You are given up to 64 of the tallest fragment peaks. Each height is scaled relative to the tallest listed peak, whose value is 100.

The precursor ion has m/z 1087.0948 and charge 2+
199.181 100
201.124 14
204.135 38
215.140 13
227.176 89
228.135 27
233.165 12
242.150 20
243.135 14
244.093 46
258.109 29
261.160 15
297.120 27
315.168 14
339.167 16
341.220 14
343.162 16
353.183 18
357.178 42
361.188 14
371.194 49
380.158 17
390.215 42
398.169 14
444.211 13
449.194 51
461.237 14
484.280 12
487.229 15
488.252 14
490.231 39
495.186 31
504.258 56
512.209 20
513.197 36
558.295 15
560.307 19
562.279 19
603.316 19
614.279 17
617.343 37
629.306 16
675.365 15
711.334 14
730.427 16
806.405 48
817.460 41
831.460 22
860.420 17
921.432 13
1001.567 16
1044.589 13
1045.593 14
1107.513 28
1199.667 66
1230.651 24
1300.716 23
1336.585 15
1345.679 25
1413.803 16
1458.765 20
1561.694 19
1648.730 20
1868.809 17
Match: AAGYGLGGILTPTGLGTIVQEGK (very likely, 90%)
Modifications: none | Share of listed intensity explained: 16% | Bonds covered: 8 of 22 | Protein's organism: Fusobacterium nucleatum
Matched peaks: 1199.667 is y12, 204.135 is y2, 1300.716 is y13, 831.460 is y8, 560.307 is y5, 629.306 is b8-H2O, 1001.567 is y10, 1413.803 is y14, 461.237 is y4, 315.168 is y3-H2O, 444.211 is y4-NH3

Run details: The sample derives from Fusobacterium nucleatum subsp. nucleatum ATCC 23726. Sample conditions: strain: ATCC 23726; material: cells; genome: NZ_CP028109.1. Protein digestion was performed with trypsin. The measurements used Orbitrap Fusion as the mass spectrometer and HCD for fragmentation.